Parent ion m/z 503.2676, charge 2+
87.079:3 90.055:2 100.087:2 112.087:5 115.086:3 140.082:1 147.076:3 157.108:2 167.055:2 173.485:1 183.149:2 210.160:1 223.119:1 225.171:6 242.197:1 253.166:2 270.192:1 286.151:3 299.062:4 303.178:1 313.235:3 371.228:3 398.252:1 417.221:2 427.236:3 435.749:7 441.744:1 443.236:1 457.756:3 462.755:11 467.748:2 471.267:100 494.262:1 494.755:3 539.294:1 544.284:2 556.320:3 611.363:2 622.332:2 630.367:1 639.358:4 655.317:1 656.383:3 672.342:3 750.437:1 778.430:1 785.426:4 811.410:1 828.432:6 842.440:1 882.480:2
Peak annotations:
90.055	y1
112.087	imm(R-NH3)
147.076	y2
242.197	a2
253.166	b2-NH3
270.192	b2
286.151	y3-NH3
303.178	y3
398.252	b3
443.236	y5-CH4SO
471.267	prec-CH4SO^2
494.262	prec-H2O^2
494.755	prec-NH3^2
539.294	b5-NH3
544.284	y6-CH4SO
556.320	b5
639.358	b6-CH4SO
672.342	y7-CH4SO
785.426	y8-CH4SO
Peptide candidates:
1. RLQTGM(ox)RGA | good
Mods: oxidation on M6
Formula: C39H72N16O13S
Calculated mass: 1004.5185 Da
Mass error: +2.1 ppm
Intensity explained: 62%
Bonds covered: 6 of 8
Observed mass: 1004.521 Da
Order taken from the database: R1-L2, T4-G5

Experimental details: Derived from Homo sapiens. Recorded for this sample: run type: fraction series; strain: SK-N-MC expressing HLA-A*02:01; material: cells; health: Ewing sarcoma; treatment: interferon gamma; dose: 100 IU/mL; time: 24 h; extract: HLA class I peptides (bb7.2 immunoprecipitation); fraction: 10. Note that the peptides were measured with no protease digestion. Mass spectrometer: Orbitrap Fusion. Fragmentation method: HCD.